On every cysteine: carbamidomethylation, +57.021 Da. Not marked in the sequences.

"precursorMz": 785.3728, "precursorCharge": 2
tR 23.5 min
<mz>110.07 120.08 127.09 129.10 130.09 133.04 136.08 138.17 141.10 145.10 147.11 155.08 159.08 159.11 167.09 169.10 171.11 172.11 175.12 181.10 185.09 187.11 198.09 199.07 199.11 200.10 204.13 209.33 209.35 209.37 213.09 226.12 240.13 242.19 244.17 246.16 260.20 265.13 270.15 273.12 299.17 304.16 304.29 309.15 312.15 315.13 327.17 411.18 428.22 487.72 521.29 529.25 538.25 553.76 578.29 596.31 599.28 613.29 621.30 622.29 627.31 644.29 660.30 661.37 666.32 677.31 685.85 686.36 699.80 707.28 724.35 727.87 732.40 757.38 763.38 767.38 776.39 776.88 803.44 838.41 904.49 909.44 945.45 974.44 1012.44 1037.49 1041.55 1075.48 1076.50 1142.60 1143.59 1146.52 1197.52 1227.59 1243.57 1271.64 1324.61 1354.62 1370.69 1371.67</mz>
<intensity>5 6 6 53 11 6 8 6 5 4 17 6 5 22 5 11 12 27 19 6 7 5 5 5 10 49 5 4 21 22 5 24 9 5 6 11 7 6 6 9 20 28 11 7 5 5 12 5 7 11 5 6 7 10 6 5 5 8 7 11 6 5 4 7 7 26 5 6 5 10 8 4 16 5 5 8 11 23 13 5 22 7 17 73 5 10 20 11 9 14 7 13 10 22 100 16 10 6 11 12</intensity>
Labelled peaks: 1243.57 (y12+), 974.44 (y9+), 304.16 (y2+), 677.31 (y13-H2O++), 299.17 (a3+), 175.12 (y1+), 1146.52 (y11+), 327.17 (b3+), 171.11 (a2+), 487.72 (y9++), 1075.48 (y10+), 622.29 (y12++), 199.11 (b2+), 707.28 (y6+), 613.29 (y12-H2O++), 309.15 (b3-H2O+), 538.25 (y10++), 1354.62 (y13-NH3+), 133.04 (Imm-C(cam)), 578.29 (b6-H2O+), 270.15 (PAT internal), 181.10 (b2-H2O+), 596.31 (b6+)
Proposed sequence: TPQPATPAVCAGDER (confidence 0.99)
Mods: only the fixed ones; Elemental formula: C64H104N20O24S; Calculated monoisotopic mass: 1568.7253 Da; Precursor error: +3.7 ppm; Backbone bonds with an ion: 8 of 14; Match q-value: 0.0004; Source protein: Glycine cleavage T-protein (Aminomethyl transferase) domain-containing protein (TGGT1_237470, S7UR63); Organism: Toxoplasma gondii; Order not fixed by the main ion series: T1-P2, P7-V9, C10-D13

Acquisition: Sample organism: Toxoplasma gondii GT1. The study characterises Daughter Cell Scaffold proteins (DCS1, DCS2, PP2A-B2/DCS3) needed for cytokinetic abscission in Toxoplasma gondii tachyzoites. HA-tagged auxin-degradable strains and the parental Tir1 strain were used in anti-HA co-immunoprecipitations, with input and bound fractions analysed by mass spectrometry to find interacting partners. Conditions of this sample: material: tachyzoites. The digest was prepared with trypsin. Mass spectrometer used: Q Exactive.